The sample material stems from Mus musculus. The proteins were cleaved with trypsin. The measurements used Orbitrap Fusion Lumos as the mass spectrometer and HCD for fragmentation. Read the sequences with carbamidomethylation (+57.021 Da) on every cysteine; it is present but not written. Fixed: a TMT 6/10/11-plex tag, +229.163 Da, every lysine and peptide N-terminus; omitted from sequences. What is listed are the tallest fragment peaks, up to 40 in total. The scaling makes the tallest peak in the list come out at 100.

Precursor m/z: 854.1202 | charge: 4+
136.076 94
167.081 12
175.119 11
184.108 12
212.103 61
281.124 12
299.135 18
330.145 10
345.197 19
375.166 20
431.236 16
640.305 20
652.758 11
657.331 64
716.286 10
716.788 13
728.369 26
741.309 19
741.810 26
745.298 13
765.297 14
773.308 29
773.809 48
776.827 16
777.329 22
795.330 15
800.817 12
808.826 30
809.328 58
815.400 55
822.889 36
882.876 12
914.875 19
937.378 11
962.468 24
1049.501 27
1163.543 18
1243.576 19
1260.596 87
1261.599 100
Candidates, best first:
- DGPM(ox)CMHDNQGGAPNYYPNSFSAPEQQR (prob. 70%)
- DGPMCM(ox)HDNQGGAPNYYPNSFSAPEQQR (prob. 30%)
Protein's organism: Mus musculus
Peaks accounted for, taking the likeliest candidate: 136.08 imm. Y | 175.12 y1 | 184.11 int PN-CO | 212.10 int PN | 281.12 int PNS-H2O | 299.14 int PNS | 345.20 b1 | 375.17 int PNY | 431.24 y3 | 640.31 y5-NH3 | 657.33 y5 | 716.29 b10++ | 716.79 b10++ M+1 | 728.37 y6 | 773.31 b12++ | 773.81 b12++ M+1 | 808.83 b13++ | 815.40 y7 | 937.38 b6 | 962.47 y8 | 1049.50 y9 | 1163.54 y10 | 1243.58 y11-NH3 | 1260.60 y11 | 1261.60 y11 M+1